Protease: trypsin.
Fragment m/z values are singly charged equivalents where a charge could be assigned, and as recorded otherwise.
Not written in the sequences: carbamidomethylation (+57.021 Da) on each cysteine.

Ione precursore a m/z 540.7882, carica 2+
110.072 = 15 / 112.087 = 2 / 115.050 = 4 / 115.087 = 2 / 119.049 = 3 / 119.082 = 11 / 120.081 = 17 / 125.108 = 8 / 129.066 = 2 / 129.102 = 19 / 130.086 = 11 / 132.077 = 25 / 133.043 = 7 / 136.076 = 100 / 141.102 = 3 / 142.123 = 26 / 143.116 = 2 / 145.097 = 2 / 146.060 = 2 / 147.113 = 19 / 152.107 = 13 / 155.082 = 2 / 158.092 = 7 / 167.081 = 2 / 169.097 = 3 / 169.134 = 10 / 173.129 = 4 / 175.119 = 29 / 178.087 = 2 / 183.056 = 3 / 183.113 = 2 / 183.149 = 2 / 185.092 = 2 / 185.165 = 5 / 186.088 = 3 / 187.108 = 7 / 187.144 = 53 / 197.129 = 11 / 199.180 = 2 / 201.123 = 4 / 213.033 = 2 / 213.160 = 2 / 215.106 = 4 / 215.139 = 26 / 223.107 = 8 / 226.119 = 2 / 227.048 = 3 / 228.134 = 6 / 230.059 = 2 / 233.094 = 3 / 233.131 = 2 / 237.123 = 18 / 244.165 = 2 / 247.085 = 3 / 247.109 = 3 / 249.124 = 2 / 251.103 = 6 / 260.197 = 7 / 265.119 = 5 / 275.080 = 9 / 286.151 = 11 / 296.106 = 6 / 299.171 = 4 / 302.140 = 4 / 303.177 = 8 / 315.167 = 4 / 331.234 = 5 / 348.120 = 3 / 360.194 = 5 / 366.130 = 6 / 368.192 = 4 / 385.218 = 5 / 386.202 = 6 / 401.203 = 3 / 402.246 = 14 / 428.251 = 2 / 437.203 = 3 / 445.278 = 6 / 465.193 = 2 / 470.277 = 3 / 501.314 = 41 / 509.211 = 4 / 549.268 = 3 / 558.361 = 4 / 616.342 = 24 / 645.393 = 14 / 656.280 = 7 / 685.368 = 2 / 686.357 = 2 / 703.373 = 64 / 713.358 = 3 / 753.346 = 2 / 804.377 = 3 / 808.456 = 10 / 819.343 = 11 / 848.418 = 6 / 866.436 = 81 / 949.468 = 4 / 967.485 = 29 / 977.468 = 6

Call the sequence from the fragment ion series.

Given a precursor m/z of 540.7882 and a charge of 2+, the neutral mass equals 1079.562 Da.

y series read C-terminus first; origin at water plus a proton (19.018):
y1 175.119: +156.101 = R
y2 303.177: +128.058 = Q
y3 402.246: +99.069 = V
y4 501.314: +99.068 = V
y5 616.342: +115.028 = D
y6 703.373: +87.031 = S
y7 866.436: +163.063 = Y
y8 967.485: +101.049 = T
Final y -> MH+: 113.08 = L/I

This spectrum was matched to LTYSDVVQR, which has a computed mass of 1079.561 Da. Note that the steps do not separate L from I.

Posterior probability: 0.99
Annotated peaks: 136.076 immonium Y, 866.436 y7, 703.373 y6, 187.144 a2, 501.314 y4, 175.119 y1, 967.485 y8, 215.139 b2, 616.342 y5, 237.123 int(TY-CO), 402.246 y3, 197.129 b2-H2O, 286.151 y2-NH3, 223.107 int(YS-CO), 303.177 y2, 158.092 y1-NH3, 251.103 int(YS), 848.418 y7-H2O, 366.130 int(YSD), 228.134 int(VQ), 360.194 b3-H2O, 265.119 int(TY), 385.218 y3-NH3, 949.468 y8-H2O, 247.109 int(TY-H2O), 348.120 int(YSD-H2O), 233.094 int(YS-H2O), 401.203 int(SDVV), 112.087 immonium R-NH3, 685.368 y6-H2O